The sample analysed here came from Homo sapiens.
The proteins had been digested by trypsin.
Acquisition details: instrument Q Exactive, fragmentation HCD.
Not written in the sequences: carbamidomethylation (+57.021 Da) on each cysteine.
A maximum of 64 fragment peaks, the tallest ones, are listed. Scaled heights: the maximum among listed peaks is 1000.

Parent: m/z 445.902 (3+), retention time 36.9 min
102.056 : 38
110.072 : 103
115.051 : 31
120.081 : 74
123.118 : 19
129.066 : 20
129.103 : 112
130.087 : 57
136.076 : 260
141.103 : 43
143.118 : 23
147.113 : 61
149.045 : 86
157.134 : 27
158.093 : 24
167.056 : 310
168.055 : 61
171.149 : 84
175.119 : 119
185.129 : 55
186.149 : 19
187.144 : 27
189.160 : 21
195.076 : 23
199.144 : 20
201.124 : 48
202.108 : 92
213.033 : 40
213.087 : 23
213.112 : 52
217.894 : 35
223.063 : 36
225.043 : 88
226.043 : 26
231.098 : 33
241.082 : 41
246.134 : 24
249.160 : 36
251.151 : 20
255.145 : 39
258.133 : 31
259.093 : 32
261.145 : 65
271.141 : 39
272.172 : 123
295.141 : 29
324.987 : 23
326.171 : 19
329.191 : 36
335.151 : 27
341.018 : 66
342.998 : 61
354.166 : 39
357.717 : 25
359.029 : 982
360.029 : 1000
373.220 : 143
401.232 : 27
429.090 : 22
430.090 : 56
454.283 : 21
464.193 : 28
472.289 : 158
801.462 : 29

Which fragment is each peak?
y1 at 175.119, y2 at 272.172, y3 at 373.220, y4 at 472.289, y5(2+) at 357.717, y6 at 801.462, y6(2+) at 401.232, b2 at 259.093, y1-17 at 158.093, y2-17 at 255.145, y4-18 at 454.283, b2-18 at 241.082, b3-18 at 354.166, a1 at 102.056, a2 at 231.098, imm. Y at 136.076

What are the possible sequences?
EELYSK[+114.0429]VTPR, probability 0.99

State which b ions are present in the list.
b2.

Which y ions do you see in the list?
y1, y2, y3, y4, y5 and y6.